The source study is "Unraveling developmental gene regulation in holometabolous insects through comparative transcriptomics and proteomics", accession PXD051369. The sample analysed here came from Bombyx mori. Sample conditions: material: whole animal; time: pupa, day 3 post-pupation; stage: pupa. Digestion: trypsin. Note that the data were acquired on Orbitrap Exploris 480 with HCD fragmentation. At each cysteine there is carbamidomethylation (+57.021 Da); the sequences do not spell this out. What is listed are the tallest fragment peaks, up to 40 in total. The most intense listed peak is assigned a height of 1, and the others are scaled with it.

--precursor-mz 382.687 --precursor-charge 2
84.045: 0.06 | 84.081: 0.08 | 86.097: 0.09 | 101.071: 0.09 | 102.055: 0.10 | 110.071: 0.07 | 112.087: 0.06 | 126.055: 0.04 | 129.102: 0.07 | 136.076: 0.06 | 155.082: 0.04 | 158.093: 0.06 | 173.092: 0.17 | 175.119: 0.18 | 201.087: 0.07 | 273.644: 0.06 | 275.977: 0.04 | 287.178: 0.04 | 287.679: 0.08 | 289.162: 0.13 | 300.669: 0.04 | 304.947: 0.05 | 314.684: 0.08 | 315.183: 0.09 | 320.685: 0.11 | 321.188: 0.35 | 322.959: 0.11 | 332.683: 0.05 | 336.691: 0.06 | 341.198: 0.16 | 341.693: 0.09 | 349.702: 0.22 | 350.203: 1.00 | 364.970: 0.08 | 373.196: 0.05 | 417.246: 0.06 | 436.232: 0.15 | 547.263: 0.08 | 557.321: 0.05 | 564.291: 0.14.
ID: AEQFGGR (confidence 0.99)
Molecular formula: C32H49N11O11
Matched intensity: 28%
Backbone bonds with an ion: 4 of 6
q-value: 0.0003
Protein's organism: Bombyx mori
Neutral mass: 763.359 Da
Ions assigned:
  84.045 imm. E-H2O
  101.071 imm. Q
  102.055 imm. E
  112.087 imm. R-NH3
  158.093 y(1)-NH3
  173.092 a(2)
  175.119 y(1)
  201.087 b(2)
  289.162 y(3)
  436.232 y(4)
  547.263 y(5)-NH3
  564.291 y(5)